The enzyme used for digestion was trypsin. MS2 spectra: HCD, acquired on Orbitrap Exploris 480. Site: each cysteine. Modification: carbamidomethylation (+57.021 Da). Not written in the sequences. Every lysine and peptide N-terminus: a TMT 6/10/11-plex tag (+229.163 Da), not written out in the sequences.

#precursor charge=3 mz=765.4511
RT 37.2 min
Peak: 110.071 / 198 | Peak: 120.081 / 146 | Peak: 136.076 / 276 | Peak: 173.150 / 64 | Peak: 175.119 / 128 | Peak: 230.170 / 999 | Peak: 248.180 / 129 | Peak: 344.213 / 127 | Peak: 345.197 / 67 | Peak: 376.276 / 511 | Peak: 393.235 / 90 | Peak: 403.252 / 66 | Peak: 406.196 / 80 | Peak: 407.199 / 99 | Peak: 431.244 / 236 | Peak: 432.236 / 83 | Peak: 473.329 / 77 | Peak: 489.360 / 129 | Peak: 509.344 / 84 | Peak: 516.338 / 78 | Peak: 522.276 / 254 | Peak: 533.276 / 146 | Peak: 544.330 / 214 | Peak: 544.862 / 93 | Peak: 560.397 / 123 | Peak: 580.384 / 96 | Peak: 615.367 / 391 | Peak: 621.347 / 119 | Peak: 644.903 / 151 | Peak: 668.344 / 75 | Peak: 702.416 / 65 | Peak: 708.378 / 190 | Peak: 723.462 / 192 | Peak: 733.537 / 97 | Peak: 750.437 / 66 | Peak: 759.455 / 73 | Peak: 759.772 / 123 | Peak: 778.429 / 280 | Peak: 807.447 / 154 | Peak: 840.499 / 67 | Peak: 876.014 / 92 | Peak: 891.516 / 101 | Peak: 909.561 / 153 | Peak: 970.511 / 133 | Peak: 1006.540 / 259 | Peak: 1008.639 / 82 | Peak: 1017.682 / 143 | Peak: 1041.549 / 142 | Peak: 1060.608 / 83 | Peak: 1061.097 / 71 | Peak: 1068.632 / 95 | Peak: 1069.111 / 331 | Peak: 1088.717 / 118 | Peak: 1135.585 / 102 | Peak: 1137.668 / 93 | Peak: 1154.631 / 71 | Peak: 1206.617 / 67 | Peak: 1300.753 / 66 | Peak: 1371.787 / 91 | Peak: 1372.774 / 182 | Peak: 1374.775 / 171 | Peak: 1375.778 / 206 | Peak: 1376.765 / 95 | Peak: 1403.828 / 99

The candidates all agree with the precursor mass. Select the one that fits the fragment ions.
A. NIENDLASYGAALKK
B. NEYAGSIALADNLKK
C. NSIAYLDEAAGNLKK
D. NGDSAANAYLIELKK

C (NSIAYLDEAAGNLKK). In terms of matched b and y ions, the counts are 3 for A, 3 for B, 21 for C and 4 for D.

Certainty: 0.99
Marked peaks:
Y immonium	136.076
whole tag	230.170
b1	344.213
y1	376.276
a2	403.252
b2	431.244
y5²⁺	509.344
a3	516.338
b3	544.330
y6²⁺	544.862
y7²⁺	580.384
b4	615.367
y8²⁺	644.903
y9²⁺	702.416
y2	733.537
y10-NH3²⁺	750.437
p-NH3³⁺	759.772
b5	778.429
y11²⁺	840.499
y12²⁺	876.014
b6	891.516
b7	1006.540
y5	1017.682
y6	1088.717
b8	1135.585
b9	1206.617
y9	1403.828